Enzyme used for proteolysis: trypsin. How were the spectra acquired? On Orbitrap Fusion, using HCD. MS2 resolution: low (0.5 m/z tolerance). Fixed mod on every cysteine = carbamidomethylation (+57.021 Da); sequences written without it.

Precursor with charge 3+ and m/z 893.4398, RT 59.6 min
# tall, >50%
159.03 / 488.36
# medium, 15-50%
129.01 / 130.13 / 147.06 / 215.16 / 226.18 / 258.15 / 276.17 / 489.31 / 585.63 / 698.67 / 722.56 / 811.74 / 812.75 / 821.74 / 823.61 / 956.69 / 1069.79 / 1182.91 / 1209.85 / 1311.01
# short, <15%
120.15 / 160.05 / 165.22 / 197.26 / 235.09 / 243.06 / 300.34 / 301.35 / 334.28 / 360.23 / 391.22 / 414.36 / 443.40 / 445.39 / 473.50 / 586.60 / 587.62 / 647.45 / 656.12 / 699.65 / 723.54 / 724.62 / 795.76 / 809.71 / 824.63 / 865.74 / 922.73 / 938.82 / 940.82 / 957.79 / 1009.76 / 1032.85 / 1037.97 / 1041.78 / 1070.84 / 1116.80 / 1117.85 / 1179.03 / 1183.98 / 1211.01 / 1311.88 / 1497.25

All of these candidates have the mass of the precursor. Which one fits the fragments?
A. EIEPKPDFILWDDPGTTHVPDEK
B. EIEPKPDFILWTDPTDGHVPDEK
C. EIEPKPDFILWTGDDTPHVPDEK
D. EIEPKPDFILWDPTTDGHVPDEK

Candidate C.

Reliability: 99%
Assigned peaks: y2 (276.17), y3 (391.22), y4 (488.36), y5 (587.62), y6 (724.62), y8 (922.73), y11 (1209.85), y12 (1311.01), y12²⁺ (656.12), b7 (809.71), b8 (956.69), b9 (1069.79), b10 (1182.91), y18-H2O²⁺ (1032.85), b8-H2O (938.82), y7 or b14²⁺ (821.74), b18-H2O²⁺ or y9 (1037.97), y18²⁺ or a9 (1041.78), F immonium (120.15), W immonium (159.03), y4 isotope (489.31), b8 isotope (957.79), b9 isotope (1070.84), b10 isotope (1183.98), y11 isotope (1211.01), y12 isotope (1311.88)